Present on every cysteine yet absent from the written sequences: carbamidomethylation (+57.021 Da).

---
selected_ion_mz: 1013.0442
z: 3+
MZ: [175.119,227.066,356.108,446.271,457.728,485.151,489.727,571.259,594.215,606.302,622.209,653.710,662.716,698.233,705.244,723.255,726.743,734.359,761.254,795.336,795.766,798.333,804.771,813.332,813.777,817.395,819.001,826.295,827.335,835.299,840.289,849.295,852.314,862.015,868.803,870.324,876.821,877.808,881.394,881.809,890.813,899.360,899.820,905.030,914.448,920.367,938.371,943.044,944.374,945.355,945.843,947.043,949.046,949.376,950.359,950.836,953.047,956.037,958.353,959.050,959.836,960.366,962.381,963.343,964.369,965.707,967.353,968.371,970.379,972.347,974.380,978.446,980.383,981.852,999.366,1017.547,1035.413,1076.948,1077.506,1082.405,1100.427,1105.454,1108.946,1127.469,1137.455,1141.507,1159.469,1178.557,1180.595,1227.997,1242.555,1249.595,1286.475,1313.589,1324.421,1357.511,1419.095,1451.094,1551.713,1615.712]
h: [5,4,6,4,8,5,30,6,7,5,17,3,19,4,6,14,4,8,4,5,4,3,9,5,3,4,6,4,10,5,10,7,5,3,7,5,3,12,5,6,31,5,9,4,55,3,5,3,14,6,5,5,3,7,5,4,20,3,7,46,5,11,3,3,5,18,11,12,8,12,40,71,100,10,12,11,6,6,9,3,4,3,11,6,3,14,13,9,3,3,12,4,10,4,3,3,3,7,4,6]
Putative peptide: no peptide assigned

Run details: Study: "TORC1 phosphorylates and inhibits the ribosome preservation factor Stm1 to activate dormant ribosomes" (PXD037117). Species listed for the study: Saccharomyces cerevisiae and Homo sapiens. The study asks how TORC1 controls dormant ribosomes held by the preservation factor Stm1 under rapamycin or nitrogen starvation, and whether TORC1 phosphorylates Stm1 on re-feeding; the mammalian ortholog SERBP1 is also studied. Experimental condition: extract: phosphopeptides (Fe(III)-IMAC enrichment). Instrument used: Orbitrap Fusion Lumos.